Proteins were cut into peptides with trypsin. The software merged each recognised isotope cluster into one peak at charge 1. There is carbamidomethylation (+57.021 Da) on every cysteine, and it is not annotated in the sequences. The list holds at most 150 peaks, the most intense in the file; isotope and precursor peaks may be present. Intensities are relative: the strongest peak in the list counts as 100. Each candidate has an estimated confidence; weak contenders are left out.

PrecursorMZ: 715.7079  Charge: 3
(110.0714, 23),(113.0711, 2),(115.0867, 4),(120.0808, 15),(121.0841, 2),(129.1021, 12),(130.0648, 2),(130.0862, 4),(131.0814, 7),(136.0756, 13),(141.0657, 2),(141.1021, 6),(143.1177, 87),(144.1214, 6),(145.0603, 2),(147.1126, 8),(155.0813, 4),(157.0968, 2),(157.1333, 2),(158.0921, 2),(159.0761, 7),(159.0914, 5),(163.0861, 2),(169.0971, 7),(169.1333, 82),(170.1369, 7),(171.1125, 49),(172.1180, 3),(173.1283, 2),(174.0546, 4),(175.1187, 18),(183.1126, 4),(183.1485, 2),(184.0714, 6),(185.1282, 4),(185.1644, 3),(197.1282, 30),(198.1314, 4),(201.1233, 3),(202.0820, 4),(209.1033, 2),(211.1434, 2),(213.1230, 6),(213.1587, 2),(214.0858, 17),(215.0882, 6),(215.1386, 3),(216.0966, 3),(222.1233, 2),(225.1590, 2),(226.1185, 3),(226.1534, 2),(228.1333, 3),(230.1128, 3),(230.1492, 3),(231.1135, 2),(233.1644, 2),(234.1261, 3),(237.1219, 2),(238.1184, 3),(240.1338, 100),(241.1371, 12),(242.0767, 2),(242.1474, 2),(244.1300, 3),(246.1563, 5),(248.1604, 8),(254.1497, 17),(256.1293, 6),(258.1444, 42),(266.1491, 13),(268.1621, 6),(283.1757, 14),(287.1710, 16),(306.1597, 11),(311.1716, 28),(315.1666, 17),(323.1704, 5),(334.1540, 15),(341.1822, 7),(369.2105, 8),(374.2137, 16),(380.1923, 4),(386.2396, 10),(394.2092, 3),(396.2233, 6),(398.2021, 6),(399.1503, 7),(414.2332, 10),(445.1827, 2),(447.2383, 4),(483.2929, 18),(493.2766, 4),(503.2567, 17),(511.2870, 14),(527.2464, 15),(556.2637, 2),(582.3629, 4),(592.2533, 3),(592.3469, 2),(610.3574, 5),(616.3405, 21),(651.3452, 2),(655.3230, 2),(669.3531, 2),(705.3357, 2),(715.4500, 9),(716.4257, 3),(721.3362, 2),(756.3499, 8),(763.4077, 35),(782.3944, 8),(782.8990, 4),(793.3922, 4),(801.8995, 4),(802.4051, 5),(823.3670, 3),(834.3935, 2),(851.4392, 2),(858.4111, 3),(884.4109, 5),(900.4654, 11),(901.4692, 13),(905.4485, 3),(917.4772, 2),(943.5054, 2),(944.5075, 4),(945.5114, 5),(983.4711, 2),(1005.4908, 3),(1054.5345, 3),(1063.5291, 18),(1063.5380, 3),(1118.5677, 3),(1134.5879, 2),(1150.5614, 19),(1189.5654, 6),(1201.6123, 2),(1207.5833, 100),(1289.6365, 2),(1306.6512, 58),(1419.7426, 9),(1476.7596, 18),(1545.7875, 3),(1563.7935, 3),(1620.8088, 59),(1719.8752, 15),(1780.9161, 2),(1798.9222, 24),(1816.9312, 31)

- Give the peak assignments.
  175.12: y1, 246.16: y2, 374.21: y3, 503.26: y4, 616.34: y5, 763.41: y6, 900.47: y7, 1063.53: y8, 1150.56: y9, 1207.58: y10, 1306.65: y11, 1419.74: y12, 1476.76: y13, 1563.79: y14, 782.39: y14++, 1620.81: y15, 1719.88: y16, 1816.93: y17, 171.11: b2, 258.14: b3, 669.35: b8, 158.09: y1-NH3, 1189.57: y10-H2O, 1289.64: y11-NH3, 1545.79: y14-H2O, 801.90: y15-H2O++, 851.44: y16-H2O++, 1798.92: y17-H2O, 240.13: b3-H2O, 311.17: b4-H2O, 651.35: b8-H2O, 143.12: a2, 230.15: a3, 129.10: int VG-CO, 131.08: int SA-CO, 141.07: int SA-H2O, 141.10: int AP-CO, 145.06: int GS, 157.10: int VG, 159.08: int SA, 169.10: int AP, 169.13: int PV-CO, 173.13: int LS-CO, 183.11: int LS-H2O, 184.07: int GSG-H2O, 185.16: int LV-CO, 197.13: int PV, 201.12: int LS, 202.08: int GSG, 213.16: int LV, 226.12: int VGS-H2O, 238.12: int SAP-H2O, 244.13: int VGS, 254.15: int PVG, 256.13: int SAP, 268.16: int APV, 315.17: int GSGL, 341.18: int PVGS, 369.21: int LSAP, 398.20: int PVGSG, 445.18: int GSYH, 511.29: int PVGSGL, 110.07: Imm-H, 120.08: Imm-F, 136.08: Imm-Y, 121.08: Imm-F M+1, 144.12: a2 M+1, 170.14: int PV-CO M+1, 172.12: b2 M+1, 198.13: int PV M+1, 241.14: b3-H2O M+1, 782.90: y14++ M+1, 802.41: y15-H2O++ M+1, 901.47: y7 M+1

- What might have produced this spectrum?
    GLSAPVGSGLVGSYHFIEQAR (confidence 99%)

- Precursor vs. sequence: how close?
  The theoretical m/z is 715.7078, which gives an error of +0.2 ppm.

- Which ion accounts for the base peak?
  You are looking at b3-H2O at m/z 240.1338, which corresponds to the first 3 residues (GLS), charge 1+ after loss of water.

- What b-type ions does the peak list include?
  b2, b3 and b8.

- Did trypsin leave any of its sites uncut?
  Missed cleavages: none.